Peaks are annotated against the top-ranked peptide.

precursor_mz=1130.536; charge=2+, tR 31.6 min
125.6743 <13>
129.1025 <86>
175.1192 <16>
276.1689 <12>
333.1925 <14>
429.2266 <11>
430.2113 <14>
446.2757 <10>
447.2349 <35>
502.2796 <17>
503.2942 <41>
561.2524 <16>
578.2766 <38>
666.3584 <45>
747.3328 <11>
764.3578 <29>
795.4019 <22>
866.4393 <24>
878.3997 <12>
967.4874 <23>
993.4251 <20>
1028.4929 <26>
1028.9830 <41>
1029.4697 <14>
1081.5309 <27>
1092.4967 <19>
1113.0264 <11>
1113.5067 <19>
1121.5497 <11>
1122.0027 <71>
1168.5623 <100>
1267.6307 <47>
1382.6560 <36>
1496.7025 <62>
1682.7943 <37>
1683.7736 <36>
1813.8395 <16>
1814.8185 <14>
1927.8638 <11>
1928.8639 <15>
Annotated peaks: 175.1192 (y1), 276.1689 (y2), 333.1925 (b3), 429.2266 (b4-18), 430.2113 (b4-17), 446.2757 (y4), 447.2349 (b4), 503.2942 (y5), 561.2524 (b5-17), 578.2766 (b5), 666.3584 (y6), 747.3328 (b6-17), 764.3578 (b6), 795.4019 (y7), 866.4393 (y8), 878.3997 (b7), 967.4874 (y9), 993.4251 (b8), 1028.4929 (y18^2), 1081.5309 (y10), 1092.4967 (b9), 1168.5623 (y11), 1267.6307 (y12), 1382.6560 (y13), 1496.7025 (y14), 1682.7943 (y15), 1927.8638 (y17), 1928.8639 (y17 M+1)
Assignment: GFKNMWNDVSNTAEYGGLTR
P(correct): 99%
Modifications: none
Molecular formula: C98H146N28O32S
Calculated mass: 2259.0379 Da
Backbone bonds with an ion: 17 of 19
Organism: Methanococcus maripaludis
Observed mass: 2259.057 Da
Order taken from the database: G1-F2, G17-L18

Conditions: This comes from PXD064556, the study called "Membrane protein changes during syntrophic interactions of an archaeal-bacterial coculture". Species listed for the study: Nitratidesulfovibrio vulgaris str. Hildenborough and Methanococcus maripaludis S2. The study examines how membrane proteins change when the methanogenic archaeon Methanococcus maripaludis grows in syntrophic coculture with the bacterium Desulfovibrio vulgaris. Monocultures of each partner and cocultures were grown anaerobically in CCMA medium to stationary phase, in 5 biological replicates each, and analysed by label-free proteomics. Digestion protease: trypsin. The peptide ions were fragmented by HCD; the mass spectrometer was Orbitrap Exploris 480.